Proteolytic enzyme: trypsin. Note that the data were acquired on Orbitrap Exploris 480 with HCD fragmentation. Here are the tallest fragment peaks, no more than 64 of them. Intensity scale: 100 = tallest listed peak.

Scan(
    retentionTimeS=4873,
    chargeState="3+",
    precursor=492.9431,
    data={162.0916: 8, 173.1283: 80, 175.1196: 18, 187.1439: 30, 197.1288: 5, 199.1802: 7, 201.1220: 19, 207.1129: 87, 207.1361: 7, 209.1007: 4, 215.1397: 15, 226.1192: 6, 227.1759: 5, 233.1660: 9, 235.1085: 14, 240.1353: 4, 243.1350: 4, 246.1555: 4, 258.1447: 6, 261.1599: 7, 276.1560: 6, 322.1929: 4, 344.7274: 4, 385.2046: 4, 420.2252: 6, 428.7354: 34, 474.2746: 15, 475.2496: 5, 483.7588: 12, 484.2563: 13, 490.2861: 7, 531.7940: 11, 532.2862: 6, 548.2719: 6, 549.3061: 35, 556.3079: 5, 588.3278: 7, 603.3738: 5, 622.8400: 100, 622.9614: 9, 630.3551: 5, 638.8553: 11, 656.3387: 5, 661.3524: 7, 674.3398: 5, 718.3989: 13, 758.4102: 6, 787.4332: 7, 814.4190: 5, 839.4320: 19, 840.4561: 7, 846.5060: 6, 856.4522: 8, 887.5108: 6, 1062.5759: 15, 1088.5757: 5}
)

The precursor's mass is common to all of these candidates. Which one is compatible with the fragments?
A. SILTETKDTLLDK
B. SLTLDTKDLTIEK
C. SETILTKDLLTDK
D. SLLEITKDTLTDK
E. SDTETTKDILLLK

B, that is, SLTLDTKDLTIEK. Tally of matched b and y ions: 4 for A, 12 for B, 0 for C, 2 for D and 1 for E.

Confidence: almost certain, 99%
Ions assigned:
mz,ion
173.1283,a2+
201.1220,b2+
258.1447,y2-H2O+
276.1560,y2+
474.2746,y8++
490.2861,y4+
531.7940,y9++
588.3278,y10++
603.3738,y5+
638.8553,y11++
718.3989,y6+
846.5060,y7+
856.4522,b8-H2O+
1062.5759,y9+
1088.5757,b10+